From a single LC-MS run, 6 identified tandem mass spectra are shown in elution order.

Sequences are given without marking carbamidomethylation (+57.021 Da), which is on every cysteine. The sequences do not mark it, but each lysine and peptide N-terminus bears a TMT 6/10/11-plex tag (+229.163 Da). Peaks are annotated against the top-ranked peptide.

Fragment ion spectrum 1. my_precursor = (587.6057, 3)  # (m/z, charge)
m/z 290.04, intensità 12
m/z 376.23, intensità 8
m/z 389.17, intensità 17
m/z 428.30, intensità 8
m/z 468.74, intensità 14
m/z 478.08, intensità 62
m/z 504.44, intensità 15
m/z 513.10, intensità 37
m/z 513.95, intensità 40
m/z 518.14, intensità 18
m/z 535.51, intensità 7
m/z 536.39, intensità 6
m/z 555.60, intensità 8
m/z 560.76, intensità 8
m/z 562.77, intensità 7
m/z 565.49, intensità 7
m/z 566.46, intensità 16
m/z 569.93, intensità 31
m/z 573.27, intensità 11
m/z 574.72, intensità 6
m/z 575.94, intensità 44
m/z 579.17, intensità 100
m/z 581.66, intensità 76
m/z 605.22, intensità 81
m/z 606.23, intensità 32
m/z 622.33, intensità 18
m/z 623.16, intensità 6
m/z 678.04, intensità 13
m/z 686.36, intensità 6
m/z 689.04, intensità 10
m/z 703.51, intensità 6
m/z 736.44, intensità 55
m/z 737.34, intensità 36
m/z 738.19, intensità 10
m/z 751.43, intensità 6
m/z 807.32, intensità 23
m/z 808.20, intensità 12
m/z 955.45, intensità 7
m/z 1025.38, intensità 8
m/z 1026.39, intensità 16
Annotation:
- y2, 290.04
- y3, 389.17
- b6-18^2 or y8-18^2, 468.74
- y8^2 or b6^2, 478.08
- b7-18^2, 504.44
- b7^2, 513.10
- y4, 518.14
- b8-18^2 or y10-18^2, 569.93
- y10^2 or b8^2, 579.17
- parent-18^3, 581.66
- y5, 605.22
- y5+i, 606.23
- b9^2, 622.33
- b11^2, 736.44
- y7 or b5, 807.32
- b7, 1025.38
Peptide: DFLSDM[Oxidation]AMSEVDR 99%
Modifications: oxidation on M6
Matched intensity: 66%
Residues the ladder does not order: D1-A7, D12-R13

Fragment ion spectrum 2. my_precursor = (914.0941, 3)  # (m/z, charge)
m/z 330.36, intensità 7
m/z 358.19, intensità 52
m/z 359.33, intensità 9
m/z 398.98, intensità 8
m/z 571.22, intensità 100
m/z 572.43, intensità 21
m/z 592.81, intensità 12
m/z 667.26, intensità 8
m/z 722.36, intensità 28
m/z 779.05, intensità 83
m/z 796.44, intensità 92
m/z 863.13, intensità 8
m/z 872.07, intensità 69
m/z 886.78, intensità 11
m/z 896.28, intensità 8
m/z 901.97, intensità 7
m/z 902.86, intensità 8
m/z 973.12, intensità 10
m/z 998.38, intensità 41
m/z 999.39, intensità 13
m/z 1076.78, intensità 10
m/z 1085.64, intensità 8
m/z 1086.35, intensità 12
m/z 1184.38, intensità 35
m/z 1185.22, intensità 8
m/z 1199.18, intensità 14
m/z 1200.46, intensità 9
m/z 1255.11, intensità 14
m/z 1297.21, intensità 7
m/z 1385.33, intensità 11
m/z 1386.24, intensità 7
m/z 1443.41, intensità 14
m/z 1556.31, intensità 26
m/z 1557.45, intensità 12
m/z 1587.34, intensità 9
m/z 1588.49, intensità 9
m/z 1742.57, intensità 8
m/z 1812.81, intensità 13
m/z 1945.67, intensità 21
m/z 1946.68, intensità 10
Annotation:
- a1, 330.36
- b1, 358.19
- b1+i, 359.33
- y7^2, 398.98
- y5, 571.22
- y10^2, 592.81
- b4, 667.26
- b11^2, 722.36
- b12^2, 779.05
- y7, 796.44
- b13-18^2, 863.13
- b13^2, 872.07
- b15^2, 973.12
- y9, 998.38
- y9+i, 999.39
- b17^2, 1085.64
- y19-17^2 or y19-18^2, 1086.35
- y10, 1184.38
- y10+i, 1185.22
- b20^2, 1255.11
- b11, 1443.41
- b13, 1742.57
- b14-17, 1812.81
Peptide: QPPDSGPM[Oxidation]CDLLWSDPQPQNGR 90%
Modifications: oxidation on M8
Matched intensity: 76%
Residues the ladder does not order: P2-D4, S5-L11, S14-D15, P16-Q17, P18-N20, G21-R22

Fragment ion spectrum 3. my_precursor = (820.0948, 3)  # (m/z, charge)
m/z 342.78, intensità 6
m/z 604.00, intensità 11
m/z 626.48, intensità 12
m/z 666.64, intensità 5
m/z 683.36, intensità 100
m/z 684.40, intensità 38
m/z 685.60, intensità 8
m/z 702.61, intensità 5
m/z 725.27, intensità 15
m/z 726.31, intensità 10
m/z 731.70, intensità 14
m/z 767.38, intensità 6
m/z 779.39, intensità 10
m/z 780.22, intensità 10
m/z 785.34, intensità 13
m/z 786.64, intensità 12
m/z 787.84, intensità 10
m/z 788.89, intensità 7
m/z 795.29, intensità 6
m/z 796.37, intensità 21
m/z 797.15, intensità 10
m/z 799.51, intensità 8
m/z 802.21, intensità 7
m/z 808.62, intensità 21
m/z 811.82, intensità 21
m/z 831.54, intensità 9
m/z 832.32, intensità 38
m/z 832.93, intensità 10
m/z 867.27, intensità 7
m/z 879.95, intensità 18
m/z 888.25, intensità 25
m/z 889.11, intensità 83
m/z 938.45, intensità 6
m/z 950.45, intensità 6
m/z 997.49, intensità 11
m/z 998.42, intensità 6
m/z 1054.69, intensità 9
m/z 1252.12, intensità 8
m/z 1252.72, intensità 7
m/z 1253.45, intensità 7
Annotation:
- y11^2, 604.00
- b6, 626.48
- b15-18^2, 666.64
- y6, 683.36
- y6+i, 684.40
- b7, 725.27
- y14^2, 731.70
- y15^2, 767.38
- y7-17, 779.39
- y16-18^2, 786.64
- y16^2, 795.29
- y7, 796.37
- b18^2, 832.32
- b11, 997.49
- b11+i, 998.42
- b12, 1054.69
- b14, 1252.72
Peptide: GGPGGAVGSGAGPTPELALPPCGPR 90%
Modifications: only the fixed ones
Matched intensity: 50%
From protein: Coiled-coil domain-containing protein 85B (Ccdc85b, Q6PDY0)
Taxon: Mus musculus
Residues the ladder does not order: G1-A6, G8-S9, P13-T14, P15-A18, P20-R25

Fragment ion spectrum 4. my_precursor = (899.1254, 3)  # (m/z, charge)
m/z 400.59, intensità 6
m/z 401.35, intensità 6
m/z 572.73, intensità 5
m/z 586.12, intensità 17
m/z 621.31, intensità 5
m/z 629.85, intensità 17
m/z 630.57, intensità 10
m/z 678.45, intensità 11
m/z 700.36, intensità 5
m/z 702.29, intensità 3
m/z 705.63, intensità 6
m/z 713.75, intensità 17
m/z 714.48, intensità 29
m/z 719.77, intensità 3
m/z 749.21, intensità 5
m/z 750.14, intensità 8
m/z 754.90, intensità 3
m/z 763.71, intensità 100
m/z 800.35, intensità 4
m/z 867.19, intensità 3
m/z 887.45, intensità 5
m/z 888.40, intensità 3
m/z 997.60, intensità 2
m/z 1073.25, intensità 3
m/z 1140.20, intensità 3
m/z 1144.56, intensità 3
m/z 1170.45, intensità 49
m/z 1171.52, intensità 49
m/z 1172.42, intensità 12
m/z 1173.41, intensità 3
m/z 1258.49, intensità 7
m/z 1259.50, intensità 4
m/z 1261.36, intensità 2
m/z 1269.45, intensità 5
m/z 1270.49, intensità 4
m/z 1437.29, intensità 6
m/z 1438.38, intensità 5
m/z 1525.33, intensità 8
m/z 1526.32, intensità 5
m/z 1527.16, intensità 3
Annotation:
- b6^2, 400.59
- b9^2, 572.73
- y10^2, 586.12
- b10^2, 629.85
- b11^2, 678.45
- y6, 702.29
- b12^2, 713.75
- b13^2, 763.71
- b6, 800.35
- y8, 887.45
- y8+i, 888.40
- b20^2, 1140.20
- b9, 1144.56
- y10, 1170.45
- b10, 1258.49
- b10+i, 1259.50
- y11, 1269.45
- y11+i, 1270.49
Peptide: RGNAGDCLANPAVPWGQGVEIER 99%
Modifications: only the fixed ones
Matched intensity: 59%
Residues the ladder does not order: R1-D6, C7-A9, P14-W15, G16-Q17, G18-E20, I21-R23

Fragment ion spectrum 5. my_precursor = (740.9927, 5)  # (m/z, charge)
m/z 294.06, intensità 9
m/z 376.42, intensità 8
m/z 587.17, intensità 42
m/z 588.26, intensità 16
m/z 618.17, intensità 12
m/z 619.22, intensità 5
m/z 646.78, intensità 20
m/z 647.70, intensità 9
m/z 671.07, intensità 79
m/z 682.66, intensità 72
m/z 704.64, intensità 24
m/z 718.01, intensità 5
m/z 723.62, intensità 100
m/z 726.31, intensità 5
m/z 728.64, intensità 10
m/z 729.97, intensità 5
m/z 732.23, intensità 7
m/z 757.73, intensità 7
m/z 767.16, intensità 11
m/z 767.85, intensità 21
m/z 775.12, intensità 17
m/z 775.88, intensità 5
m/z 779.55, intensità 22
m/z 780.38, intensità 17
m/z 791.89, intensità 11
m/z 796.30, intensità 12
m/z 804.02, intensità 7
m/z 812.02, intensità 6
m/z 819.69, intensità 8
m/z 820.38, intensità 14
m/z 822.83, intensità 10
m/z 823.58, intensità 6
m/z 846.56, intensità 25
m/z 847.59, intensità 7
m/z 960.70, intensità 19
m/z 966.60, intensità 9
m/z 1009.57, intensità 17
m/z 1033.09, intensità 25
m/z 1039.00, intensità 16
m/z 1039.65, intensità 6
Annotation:
- y1, 376.42
- y3, 587.17
- y3+i, 588.26
- y17^3, 671.07
- b12^2, 682.66
- y18^3 or b5, 704.64
- y19^3, 723.62
- y22^3, 804.02
- y23^3, 822.83
- b16^2, 846.56
Peptide: FGQAATMEGIGAIGGTPPAFNRPAPGAEFAPNK 90%
Modifications: only the fixed ones
Matched intensity: 53%
From protein: Non-POU domain-containing octamer-binding protein (Nono, Q99K48)
Taxon: Mus musculus
Residues the ladder does not order: F1-I10, I13-G14, G15-T16, P17-A30, P31-N32

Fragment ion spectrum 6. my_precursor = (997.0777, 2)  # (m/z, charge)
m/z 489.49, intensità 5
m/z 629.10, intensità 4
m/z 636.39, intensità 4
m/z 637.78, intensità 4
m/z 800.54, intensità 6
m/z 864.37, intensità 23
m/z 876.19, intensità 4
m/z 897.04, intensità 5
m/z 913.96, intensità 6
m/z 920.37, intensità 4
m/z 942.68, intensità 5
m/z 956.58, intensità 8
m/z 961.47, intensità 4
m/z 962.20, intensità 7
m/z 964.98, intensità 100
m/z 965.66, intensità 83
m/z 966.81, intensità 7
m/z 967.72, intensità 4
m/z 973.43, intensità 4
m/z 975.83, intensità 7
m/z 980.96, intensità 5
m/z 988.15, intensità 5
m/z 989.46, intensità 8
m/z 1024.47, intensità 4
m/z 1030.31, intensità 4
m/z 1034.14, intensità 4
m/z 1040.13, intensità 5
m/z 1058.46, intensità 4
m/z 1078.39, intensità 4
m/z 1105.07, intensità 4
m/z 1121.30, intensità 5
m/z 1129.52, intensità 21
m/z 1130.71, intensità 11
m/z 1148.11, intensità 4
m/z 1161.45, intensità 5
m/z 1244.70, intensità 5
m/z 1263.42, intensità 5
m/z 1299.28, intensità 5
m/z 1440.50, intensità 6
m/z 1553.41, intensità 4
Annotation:
- y2, 489.49
- b4, 636.39
- b6, 864.37
- b7, 965.66
- b7+i, 966.81
- parent-18^2, 988.15
- y8, 1129.52
- y8+i, 1130.71
- b9, 1161.45
- y9, 1244.70
Peptide: TM[Oxidation]TGLDTPVLMVIK 90%
Modifications: oxidation on M2
Matched intensity: 41%
Residues the ladder does not order: T1-G4, P8-V9, L10-V12, I13-K14

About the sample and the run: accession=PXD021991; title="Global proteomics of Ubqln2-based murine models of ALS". The study's record names Homo sapiens and Mus musculus. Recorded for this sample: material: hippocampus; tmt channels: Ubqln2 knockout and wild type littermates mixed; method: TMT10-plex SPS-MS3, Orbitrap Fusion; fraction: 2. Digestion: trypsin. Fragmentation by CID. Fragments were measured at unit resolution, so match them within 0.5 m/z.